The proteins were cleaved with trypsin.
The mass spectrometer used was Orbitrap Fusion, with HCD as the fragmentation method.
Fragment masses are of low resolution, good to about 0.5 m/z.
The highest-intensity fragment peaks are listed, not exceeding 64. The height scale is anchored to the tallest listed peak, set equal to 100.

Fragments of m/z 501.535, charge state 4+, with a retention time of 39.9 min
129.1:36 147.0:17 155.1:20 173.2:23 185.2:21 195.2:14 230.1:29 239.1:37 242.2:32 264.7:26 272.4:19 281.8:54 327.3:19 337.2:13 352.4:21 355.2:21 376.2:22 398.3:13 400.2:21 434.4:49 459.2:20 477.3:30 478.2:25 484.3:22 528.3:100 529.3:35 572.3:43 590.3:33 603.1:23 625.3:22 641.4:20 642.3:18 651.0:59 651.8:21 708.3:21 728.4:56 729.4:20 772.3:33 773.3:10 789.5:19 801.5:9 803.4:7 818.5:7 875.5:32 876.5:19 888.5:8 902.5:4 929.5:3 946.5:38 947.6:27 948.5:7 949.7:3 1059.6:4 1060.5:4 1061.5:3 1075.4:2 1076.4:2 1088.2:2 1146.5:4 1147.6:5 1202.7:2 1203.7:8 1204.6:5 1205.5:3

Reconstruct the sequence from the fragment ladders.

The precursor at m/z 501.535 with charge 4+ has a neutral mass of 2002.111 Da.

y fragments, read from the C-terminus, starting with one water and one proton (19.018):
y1 147.0: +128.0 = K/Q
y ion 528.3: +381.3 = an unread stretch
y ion 641.4: +113.1 = L/I
y ion 728.4: +87.0 = S
y ion 875.5: +147.1 = F
y ion 946.5: +71.0 = A
y ion 1059.6: +113.1 = L/I
y ion 1146.5: +86.9 = S
y ion 1203.7: +57.2 = G
Delta mass, final y ion to intact peptide (MH+): 799.4 = an unread stretch

Stepping through the b ions from the N-terminus, beginning from a proton (1.007):
b2 239.1: +238.1 = a gap that fits H + T (order open)
b3 376.2: +137.1 = H
b4 477.3: +101.1 = T
b5 590.3: +113.0 = L/I

Between the cleavages of b 590.3 and y 1203.7, by the precursor mass: 210.1 = a gap that fits L/I + P (order open)

Putting the steps together: [gap 238.1]HTL[gap 210.1]GSLAFSL[gap 381.3](K/Q). This is not a full sequence. Each L may be isoleucine.

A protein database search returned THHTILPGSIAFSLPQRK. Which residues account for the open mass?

The gap of 238.1 is TH, calculated 238.107.
The gap of 210.1 is LP, calculated 210.137.
The gap of 381.3 is PQR, calculated 381.212.
Calculated mass 2002.111 Da; observed 2002.111 Da.

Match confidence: 99%
Peak labels: y4 (528.3) | y12(2+) (651.0) | y6 (728.4) | y12(3+) (434.4) | b5-H2O (572.3) | y8 (946.5) | b2 (239.1) | y1-H2O (129.1) | b5 (590.3) | y7 (875.5) | b4 (477.3) | y8 iso1 (947.6) | y4(2+) (264.7) | b3 (376.2) | b6(2+) (352.4) | y6 iso1 (729.4) | y5 (641.4) | b4-H2O (459.2) | y7 iso1 (876.5) | y1 (147.0) | y11 (1203.7) | y11 iso1 (1204.6) | y10 (1146.5) | y9 (1059.6)